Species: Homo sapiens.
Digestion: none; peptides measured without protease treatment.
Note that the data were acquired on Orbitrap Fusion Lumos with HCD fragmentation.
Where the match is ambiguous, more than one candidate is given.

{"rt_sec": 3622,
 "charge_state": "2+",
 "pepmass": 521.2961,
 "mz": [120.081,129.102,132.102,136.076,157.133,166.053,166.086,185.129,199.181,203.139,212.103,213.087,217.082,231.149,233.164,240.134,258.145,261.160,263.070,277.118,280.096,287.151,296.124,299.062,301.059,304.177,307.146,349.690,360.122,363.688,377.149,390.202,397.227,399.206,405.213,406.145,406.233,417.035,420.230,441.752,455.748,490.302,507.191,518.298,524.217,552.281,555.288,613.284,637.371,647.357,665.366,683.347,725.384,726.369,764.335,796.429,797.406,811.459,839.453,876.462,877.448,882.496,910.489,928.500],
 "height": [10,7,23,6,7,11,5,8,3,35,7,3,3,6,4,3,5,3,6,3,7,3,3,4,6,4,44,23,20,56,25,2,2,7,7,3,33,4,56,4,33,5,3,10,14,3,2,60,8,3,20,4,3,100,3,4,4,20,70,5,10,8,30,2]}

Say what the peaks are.
y1 +L: 132.10
y2 +A: 203.14
b2 +FR: 304.18
b5 +HGD: 613.28
b5++: 307.15
b6 +I: 726.37
b6++: 363.69
b7 +L: 839.45
b7++: 420.23
b8 +A: 910.49
b8++: 455.75
y2-H2O: 185.13
b2-NH3: 287.15
a7: 811.46
a8: 882.50
immonium F: 120.08

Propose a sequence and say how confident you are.
FRHGDILAL
Chance of being right: 0.99
Could also be: n/a
Likely interfering peptide: KEFIFPNM[+15.9949] (2+), giving y1 166.05, b2 258.15, y2 280.10, y3 377.15, b3 405.21, b4 518.30, y4 524.22, b5 665.37, b7 876.46